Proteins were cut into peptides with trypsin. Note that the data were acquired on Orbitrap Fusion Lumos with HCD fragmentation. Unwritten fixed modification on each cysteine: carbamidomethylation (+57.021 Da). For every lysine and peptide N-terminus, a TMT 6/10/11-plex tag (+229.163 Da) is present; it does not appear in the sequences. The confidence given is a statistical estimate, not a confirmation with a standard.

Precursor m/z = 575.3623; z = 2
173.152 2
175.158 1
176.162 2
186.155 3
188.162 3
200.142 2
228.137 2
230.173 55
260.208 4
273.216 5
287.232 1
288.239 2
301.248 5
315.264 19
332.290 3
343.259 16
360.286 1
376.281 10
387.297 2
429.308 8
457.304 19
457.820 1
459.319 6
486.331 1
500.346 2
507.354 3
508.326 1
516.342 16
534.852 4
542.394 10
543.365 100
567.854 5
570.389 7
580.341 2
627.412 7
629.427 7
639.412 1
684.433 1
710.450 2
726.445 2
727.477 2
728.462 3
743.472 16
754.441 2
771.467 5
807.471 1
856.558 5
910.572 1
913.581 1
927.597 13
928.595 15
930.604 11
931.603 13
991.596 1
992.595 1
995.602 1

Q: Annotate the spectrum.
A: 228.137 int GGI, 230.173 tag ion, 315.264 a(1), 343.259 b(1), 376.281 y(1), 429.308 a(3), 457.304 b(3), 459.319 y(2)-CH4SO, 516.342 y(3)-CH4SO, 542.394 a(4), 543.365 precursor-CH4SO++, 570.389 b(4), 580.341 y(3), 627.412 b(5), 629.427 y(4)-CH4SO, 710.450 b(6)-CH4SO, 743.472 y(6)-CH4SO, 807.471 y(6)

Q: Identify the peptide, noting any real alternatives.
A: LGGIGM[Oxidation]K (0.98)

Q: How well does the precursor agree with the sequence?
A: Calculation gives m/z 575.3569, hence an error of +9.3 ppm.

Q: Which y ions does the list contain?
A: y1, y3 and y6.

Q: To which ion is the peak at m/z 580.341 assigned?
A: m/z 580.341 is due to y(3), that is, the last 3 residues (GMK), charge 1+.